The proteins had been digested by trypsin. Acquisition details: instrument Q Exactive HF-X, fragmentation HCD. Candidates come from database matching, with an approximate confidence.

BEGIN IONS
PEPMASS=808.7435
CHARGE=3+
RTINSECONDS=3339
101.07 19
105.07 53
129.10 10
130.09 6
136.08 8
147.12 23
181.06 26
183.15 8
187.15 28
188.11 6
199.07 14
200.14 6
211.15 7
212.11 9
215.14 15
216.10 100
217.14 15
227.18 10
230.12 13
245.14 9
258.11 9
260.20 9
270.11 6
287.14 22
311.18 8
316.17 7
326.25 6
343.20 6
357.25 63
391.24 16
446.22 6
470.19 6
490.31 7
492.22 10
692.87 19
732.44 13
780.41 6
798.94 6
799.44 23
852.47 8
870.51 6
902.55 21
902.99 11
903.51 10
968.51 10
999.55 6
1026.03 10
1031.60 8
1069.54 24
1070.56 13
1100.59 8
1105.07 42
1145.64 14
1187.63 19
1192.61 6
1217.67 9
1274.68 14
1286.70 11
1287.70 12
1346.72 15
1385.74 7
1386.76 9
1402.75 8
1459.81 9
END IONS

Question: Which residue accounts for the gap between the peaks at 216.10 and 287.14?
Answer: Spacing 71.04 -> alanine (A), residue mass 71.04.

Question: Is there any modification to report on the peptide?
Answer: None to report.

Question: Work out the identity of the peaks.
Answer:
216.10,b(2)
357.25,y(3)
1105.07,y(19)^2
1069.54,y(18)^2
147.12,y(1)
287.14,b(3)
101.07,imm Q
1346.72,y(11)
217.14,int. ML-28
199.07,b(2)-17
230.12,int. EQ-28
902.99,y(15)^2
968.51,y(16)^2
129.10,y(1)-18
1026.03,y(17)^2
227.18,int. LI
1459.81,y(12)
260.20,y(2)
1217.67,y(10)
245.14,int. ML
258.11,int. EQ
852.47,y(14)^2
183.15,int. PI-28
211.15,int. PI
188.11,a(2)
270.11,b(3)-17
130.09,y(1)-17

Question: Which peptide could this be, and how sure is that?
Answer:
  SQASDMTMLIEFDKNEQVPIK: confident

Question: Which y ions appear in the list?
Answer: y1, y2, y3, y10, y11, y12, y14, y15, y16, y17, y18 and y19.

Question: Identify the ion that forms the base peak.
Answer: m/z: 216.10 | Ion: b(2) | Description: the first 2 residues (SQ), charge 1+

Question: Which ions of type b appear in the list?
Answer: b2 and b3.

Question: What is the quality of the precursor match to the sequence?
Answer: A theoretical m/z of 808.7310 puts the error at +15.4 ppm.